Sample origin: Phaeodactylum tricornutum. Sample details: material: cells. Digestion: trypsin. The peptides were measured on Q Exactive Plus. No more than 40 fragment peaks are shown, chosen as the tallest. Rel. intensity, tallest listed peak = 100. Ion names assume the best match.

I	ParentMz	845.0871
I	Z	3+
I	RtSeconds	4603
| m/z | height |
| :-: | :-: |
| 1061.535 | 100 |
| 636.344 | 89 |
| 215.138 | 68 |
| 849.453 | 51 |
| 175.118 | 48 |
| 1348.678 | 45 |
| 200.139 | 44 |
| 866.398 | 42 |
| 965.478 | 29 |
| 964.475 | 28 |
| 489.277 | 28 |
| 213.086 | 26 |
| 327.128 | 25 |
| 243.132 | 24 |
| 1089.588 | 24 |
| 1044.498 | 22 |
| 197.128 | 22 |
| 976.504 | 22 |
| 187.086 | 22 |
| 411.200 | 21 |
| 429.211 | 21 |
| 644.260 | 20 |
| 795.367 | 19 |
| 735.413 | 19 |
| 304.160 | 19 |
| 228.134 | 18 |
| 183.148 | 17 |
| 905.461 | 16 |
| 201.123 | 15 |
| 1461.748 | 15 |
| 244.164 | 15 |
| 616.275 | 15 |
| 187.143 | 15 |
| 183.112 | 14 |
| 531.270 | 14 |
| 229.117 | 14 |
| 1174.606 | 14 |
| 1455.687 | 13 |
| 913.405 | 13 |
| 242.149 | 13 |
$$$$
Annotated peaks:
| m/z | ion |
|---|---|
| 175.118 | y1 +R |
| 304.160 | y2 +E |
| 795.367 | y6 |
| 866.398 | y7 +A |
| 965.478 | y8 +V |
| 228.134 | b2 +NI |
| 1455.687 | b13 |
| 1061.535 | y9-17 |
| 531.270 | y9-17^2 |
| 200.139 | a2 |
Hits:
- NIM(+15.99)ASLDHPFVVDLVATFQDER, probable, 90%
PTMs: oxidation on M3
Chemical formula: C112H173N29O36S
Theoretical neutral mass: 2532.2319 Da
Mass error: +3.0 ppm
Intensity explained: 32%
Source protein: Uncharacterized protein (PTTT1_LOCUS3872, A0A8J9X0I1)
Organism: Phaeodactylum tricornutum
Precursor neutral mass: 2532.239 Da
Residues the ladder does not order: N1-I2, M3-D13, T17-D20